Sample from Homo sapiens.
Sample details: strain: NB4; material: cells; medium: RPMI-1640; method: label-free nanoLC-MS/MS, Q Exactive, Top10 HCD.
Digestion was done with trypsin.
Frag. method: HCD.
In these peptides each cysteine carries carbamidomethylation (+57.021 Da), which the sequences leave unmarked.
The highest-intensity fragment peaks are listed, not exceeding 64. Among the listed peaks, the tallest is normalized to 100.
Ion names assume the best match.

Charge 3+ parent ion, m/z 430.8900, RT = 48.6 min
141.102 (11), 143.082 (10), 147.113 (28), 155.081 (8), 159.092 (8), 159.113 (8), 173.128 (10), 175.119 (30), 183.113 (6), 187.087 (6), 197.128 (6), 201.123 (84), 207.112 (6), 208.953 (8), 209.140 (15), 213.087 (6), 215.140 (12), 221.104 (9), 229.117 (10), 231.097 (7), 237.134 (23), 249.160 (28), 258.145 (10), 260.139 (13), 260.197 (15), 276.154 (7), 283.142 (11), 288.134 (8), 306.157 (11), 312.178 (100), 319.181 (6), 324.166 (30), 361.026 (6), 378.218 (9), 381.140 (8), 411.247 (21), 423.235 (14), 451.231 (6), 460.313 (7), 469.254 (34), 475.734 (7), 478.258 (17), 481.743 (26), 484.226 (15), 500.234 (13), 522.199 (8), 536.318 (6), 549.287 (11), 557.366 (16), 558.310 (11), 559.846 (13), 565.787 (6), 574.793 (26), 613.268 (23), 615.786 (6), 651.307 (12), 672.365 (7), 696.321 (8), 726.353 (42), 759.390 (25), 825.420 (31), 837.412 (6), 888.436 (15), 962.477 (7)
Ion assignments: 143.082 = b1, 175.119 = y1, 306.157 = internal SVH-H2O, 312.178 = y2, 324.166 = internal SVH, 423.235 = internal SVHV, 481.743 = y8^2, 484.226 = y4, 565.787 = y10-H2O^2, 574.793 = y10^2, 613.268 = y5, 726.353 = y6, 825.420 = y7, 962.477 = y8
Candidate sequences: {"(carb)-VSVHVIEGDHR": 0.99}
Formula: C54H87N19O18; Mass error: +0.4 ppm; Share of listed intensity explained: 37%; Protein match: Fatty acid synthase (FASN, P49327); Location: 2472-2482; Organism: Homo sapiens
Likely interfering peptide: YLEESNFVHR (3+), giving 411.247 = y3, 558.310 = y4, 759.390 = y6, 888.436 = y7